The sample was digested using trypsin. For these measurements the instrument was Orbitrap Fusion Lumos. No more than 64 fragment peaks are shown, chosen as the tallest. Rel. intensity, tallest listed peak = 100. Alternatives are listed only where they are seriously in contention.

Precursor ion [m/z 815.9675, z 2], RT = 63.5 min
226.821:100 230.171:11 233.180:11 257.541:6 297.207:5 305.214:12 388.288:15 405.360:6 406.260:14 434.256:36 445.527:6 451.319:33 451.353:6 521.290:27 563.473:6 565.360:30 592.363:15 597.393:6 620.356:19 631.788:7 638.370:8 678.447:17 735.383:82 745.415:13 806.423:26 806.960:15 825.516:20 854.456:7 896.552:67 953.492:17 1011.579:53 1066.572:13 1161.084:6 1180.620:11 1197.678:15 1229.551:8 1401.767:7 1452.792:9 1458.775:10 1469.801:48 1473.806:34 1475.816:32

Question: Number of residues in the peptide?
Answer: Length: 9 residues.

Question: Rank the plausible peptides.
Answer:
- (tmtpro)-ESVN(deam)AFLNK(tmtpro) [secure, 99%]

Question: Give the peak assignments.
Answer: 735.383: b4+, 896.552: y5+, 1011.579: y6+, 434.256: b1+, 451.319: y1+, 565.360: y2+, 521.290: b2+, 806.423: b5+, 825.516: y4+, 620.356: b3+, 678.447: y3+, 953.492: b6+, 806.960: precursor-H2O++, 1197.678: y8+, 592.363: a3+, 406.260: a1+, 1066.572: b7+, 305.214: cleaved tag, 1180.620: b8+

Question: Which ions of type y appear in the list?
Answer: y1, y2, y3, y4, y5, y6 and y8.